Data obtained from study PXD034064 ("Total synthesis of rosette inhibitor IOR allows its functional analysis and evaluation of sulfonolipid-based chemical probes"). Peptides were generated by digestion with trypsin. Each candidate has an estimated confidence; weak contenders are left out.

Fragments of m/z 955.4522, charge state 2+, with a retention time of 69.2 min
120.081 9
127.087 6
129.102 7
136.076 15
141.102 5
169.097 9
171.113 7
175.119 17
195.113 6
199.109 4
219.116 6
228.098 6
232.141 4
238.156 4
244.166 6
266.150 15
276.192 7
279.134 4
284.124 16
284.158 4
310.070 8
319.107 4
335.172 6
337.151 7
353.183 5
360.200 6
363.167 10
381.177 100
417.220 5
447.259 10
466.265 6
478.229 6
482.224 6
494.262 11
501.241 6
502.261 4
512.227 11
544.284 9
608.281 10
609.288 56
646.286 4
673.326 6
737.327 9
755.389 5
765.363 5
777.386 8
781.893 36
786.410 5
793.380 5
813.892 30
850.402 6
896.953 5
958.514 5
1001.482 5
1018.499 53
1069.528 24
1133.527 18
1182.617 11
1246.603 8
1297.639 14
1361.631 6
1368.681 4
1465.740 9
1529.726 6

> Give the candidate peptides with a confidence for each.
(-17.03)-QATPPADIDPALETM(+15.99)ANR
Confidence: almost certain, 99%

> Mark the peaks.
175.119 [y1] | 360.200 [y3] | 608.281 [y5] | 737.327 [y6] | 850.402 [y7] | 1018.499 [y9] | 1133.527 [y10] | 1246.603 [y11] | 1361.631 [y12] | 1529.726 [y14] | 765.363 [y14++] | 813.892 [y15++] | 284.124 [b3] | 381.177 [b4] | 478.229 [b5] | 777.386 [b8] | 544.284 [y5-CH4SO] | 673.326 [y6-CH4SO] | 786.410 [y7-CH4SO] | 1001.482 [y9-NH3] | 501.241 [y9-NH3++] | 1069.528 [y10-CH4SO] | 1182.617 [y11-CH4SO] | 1297.639 [y12-CH4SO] | 1368.681 [y13-CH4SO] | 781.893 [y15-CH4SO++] | 363.167 [b4-H2O] | 646.286 [b7-H2O] | 353.183 [a4] | 141.102 [int(PA-CO)] | 169.097 [int(PA)] | 171.113 [int(TP-CO)] | 195.113 [int(PP)] | 199.109 [int(TP)] | 266.150 [int(PPA)] | 494.262 [int(PPADI)] | 609.288 [int(PPADID)]